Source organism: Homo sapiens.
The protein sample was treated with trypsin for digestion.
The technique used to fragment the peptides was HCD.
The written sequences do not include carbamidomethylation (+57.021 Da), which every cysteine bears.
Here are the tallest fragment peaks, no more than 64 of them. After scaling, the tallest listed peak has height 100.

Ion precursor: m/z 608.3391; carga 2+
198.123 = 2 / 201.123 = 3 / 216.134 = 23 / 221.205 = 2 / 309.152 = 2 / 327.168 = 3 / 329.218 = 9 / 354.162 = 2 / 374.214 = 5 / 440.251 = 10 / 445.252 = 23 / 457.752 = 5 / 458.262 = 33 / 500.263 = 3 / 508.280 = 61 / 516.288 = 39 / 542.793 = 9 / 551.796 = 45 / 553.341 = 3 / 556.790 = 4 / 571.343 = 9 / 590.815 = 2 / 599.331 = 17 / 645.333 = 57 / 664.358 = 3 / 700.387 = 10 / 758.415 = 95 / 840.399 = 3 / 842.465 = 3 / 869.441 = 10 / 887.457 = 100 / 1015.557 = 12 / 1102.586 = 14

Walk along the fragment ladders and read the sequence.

Precursor record: m/z 608.3391 | charge 2+ | neutral mass 1214.664 Da.

y ions: C-terminus first, starting mass water plus a proton (19.018):
y? 374.214: +355.196 = residues left unassigned
y? 445.252: +71.038 = A
y? 516.288: +71.036 = A
y? 645.333: +129.045 = a gap consistent with E
y? 758.415: +113.082 = L/I
y? 887.457: +129.042 = E
y? 1015.557: +128.100 = K
y? 1102.586: +87.029 = S
Remaining mass between the last y ion and MH+: 113.08 = L/I

b ladder as read from the N-terminus, with a proton (1.007) as the base:
b2 201.123: +200.116 = perhaps L/I + S, or T + V (order unknown)
b3 329.218: +128.095 = K
b4 458.262: +129.044 = E
b5 571.343: +113.081 = L/I
b6 700.387: +129.044 = a gap consistent with E
b8 842.465: +142.078 = a gap consistent with A + A
(MH+ - H2O) less the final b ion: 355.20 = residues left unassigned

What the steps support is LSKEL[gap 129.044]AA[gap 355.196]; they leave the rest open. Each L may be isoleucine.

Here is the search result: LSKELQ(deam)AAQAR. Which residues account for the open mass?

Q(deam) weighs 129.043, for the gap of 129.044.
QAR weighs 355.197, for the gap of 355.196.
Calculated mass 1214.662 Da; observed 1214.664 Da.

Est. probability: 0.99
Annotation: 374.214 is y3; 445.252 is y4; 516.288 is y5; 645.333 is y6; 758.415 is y7; 887.457 is y8; 1015.557 is y9; 508.280 is y9^2; 1102.586 is y10; 551.796 is y10^2; 201.123 is b2; 329.218 is b3; 458.262 is b4; 571.343 is b5; 700.387 is b6; 842.465 is b8; 869.441 is y8-H2O; 542.793 is y10-H2O^2; 440.251 is b4-H2O; 599.331 is precursor-H2O^2; 198.123 is internal SK-H2O; 216.134 is internal SK